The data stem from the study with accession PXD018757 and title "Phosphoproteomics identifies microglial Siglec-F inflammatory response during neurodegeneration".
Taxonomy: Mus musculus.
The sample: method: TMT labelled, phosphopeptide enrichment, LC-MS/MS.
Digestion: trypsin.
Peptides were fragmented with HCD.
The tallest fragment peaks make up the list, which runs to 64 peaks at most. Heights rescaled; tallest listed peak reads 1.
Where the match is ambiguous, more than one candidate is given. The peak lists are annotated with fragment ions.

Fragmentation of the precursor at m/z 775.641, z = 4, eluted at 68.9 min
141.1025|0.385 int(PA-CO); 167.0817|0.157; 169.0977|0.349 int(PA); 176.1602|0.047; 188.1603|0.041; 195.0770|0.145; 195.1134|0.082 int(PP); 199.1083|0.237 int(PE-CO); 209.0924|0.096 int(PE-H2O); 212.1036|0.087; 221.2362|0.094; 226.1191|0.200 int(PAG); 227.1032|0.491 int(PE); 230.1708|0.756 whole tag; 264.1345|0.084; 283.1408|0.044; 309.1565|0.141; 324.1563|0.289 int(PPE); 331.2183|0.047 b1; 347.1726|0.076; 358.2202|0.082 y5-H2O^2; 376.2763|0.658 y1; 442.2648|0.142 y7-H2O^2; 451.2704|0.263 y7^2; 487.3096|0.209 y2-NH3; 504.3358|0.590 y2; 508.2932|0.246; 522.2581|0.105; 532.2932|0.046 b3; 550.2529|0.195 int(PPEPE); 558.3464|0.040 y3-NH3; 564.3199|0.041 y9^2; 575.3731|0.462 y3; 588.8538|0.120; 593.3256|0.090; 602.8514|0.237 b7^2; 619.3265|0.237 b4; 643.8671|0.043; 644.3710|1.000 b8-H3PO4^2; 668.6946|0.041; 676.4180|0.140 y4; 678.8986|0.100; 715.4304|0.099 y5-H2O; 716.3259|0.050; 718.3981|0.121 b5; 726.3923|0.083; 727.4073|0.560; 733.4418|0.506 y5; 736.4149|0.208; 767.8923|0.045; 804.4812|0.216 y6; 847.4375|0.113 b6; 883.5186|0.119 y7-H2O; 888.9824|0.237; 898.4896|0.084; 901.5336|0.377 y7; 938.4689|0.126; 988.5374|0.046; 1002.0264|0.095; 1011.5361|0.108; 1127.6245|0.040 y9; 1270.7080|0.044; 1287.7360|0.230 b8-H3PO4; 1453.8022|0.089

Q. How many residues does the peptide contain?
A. Number of residues: 22.

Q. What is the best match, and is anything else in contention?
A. [TMT6plex]-TSNSVEK[TMT6plex]T[Phospho]PS[Phospho]PPEPEPAGTAQK[TMT6plex] [high, 99%]

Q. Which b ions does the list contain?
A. b1, b3, b4, b5, b6 and b7.